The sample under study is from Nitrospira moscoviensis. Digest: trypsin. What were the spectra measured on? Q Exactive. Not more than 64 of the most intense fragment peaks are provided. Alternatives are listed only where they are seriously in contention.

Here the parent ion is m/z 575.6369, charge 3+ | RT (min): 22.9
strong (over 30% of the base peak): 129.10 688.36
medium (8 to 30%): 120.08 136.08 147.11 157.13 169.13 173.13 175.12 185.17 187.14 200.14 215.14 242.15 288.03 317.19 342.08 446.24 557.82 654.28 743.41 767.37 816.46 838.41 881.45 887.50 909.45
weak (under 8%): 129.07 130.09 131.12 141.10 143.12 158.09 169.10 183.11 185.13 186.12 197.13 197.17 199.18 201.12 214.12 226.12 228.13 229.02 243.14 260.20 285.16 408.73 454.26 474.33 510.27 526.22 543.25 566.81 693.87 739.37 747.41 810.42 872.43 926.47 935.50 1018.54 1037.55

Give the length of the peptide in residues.
It has 15 residues.

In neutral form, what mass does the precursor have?
1723.889 Da; that is (m/z − 1.00728) times 3.

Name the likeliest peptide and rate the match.
[-17.0265]-QEREQLAAKLEEAAR (0.99)

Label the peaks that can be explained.
158.09 → y1-17
175.12 → y1
317.19 → y3
408.73 → y7^2
446.24 → y4
510.27 → b9-18^2
526.22 → b4
566.81 → b10-18^2
654.28 → b5
688.36 → y6
739.37 → a6
767.37 → b6
810.42 → a7
816.46 → y7
838.41 → b7
881.45 → a8
887.50 → y8
909.45 → b8
1037.55 → b9

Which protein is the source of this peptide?
OmpA-like domain-containing protein (NITMOv2_2507, A0A0K2GD97), residues 296 to 310.

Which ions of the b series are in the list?
b4, b5, b6, b7, b8 and b9.

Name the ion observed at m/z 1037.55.
m/z 1037.55, ion b9, the first 9 residues (QEREQLAAK), charge 1+.

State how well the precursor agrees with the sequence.
theoretical_mz=575.6357; error=+2.1 ppm.